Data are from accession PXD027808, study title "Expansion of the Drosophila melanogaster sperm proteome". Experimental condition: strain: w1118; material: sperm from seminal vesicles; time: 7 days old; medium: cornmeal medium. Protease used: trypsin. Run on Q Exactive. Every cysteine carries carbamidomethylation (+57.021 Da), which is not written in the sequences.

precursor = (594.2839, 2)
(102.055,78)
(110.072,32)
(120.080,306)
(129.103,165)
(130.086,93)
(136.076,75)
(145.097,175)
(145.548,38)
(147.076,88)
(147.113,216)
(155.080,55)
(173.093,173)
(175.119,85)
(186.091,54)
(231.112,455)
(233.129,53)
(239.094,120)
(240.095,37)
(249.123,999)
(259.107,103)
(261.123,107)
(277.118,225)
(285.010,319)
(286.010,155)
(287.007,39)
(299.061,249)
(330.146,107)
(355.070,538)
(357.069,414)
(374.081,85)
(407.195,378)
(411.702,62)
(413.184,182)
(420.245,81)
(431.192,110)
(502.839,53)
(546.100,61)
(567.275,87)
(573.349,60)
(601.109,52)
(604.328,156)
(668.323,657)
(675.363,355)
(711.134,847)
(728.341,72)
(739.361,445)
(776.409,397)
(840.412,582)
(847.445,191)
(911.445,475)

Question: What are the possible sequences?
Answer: EFATATM[+15.9949]SSVK - 99%

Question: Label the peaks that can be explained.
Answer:
mz,ion
102.06,a1
120.08,imm. F
129.10,y1-18
130.09,y1-17
145.10,internal-AT-28
147.11,y1
155.08,internal-AT-18
173.09,internal-AT
249.12,a2
259.11,b2-18
277.12,b2
330.15,b3-18
411.70,y8-18^2
420.25,y4
431.19,b4-18
567.28,y5
604.33,y6-64
668.32,y6
675.36,y7-64
739.36,y7
776.41,y8-64
840.41,y8
847.45,y9-64
911.45,y9

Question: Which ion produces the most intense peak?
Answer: The ion a2 accounts for m/z 249.123: the first 2 residues (EF), charge 1+, minus CO.

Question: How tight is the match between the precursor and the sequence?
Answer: m/z (calc) = 594.2843; error = -0.6 ppm.

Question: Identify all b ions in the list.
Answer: b2.

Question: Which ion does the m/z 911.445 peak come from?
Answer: The peak at m/z 911.445 is assigned to y9, which represents the last 9 residues (ATATMSSVK), charge 1+.